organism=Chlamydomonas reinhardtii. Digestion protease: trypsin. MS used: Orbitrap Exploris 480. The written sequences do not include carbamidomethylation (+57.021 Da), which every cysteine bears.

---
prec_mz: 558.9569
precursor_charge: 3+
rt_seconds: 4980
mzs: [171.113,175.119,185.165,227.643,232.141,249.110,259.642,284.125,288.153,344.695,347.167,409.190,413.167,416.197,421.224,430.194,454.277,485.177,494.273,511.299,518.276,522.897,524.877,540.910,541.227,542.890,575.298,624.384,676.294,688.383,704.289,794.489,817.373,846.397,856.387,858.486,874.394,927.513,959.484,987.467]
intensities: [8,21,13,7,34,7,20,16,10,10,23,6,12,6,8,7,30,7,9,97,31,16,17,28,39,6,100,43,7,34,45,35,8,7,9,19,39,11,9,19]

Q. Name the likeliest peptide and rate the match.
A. PADEQYLGLLGPVM(+15.99)R
Confidence: confident, 98%

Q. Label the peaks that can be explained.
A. 175.119 y1, 421.224 y3, 518.276 y4, 259.642 y4 2+, 575.298 y5, 288.153 y5 2+, 688.383 y6, 344.695 y6 2+, 858.486 y8, 284.125 b3, 413.167 b4, 541.227 b5, 704.289 b6, 817.373 b7, 874.394 b8, 454.277 y4-CH4SO, 227.643 y4-CH4SO 2+, 511.299 y5-CH4SO, 624.384 y6-CH4SO, 794.489 y8-CH4SO, 856.387 b8-H2O, 676.294 a6, 846.397 a8, 171.113 int LG

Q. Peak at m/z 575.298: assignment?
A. The identity of the m/z 575.298 peak is y5: the last 5 residues (GPVMR), charge 1+.

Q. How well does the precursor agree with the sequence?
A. Calculated m/z 558.9555 implies an error of +2.5 ppm.

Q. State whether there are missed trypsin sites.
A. Zero missed sites.

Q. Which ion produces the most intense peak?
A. The identity of the m/z 575.298 peak is y5: the last 5 residues (GPVMR), charge 1+.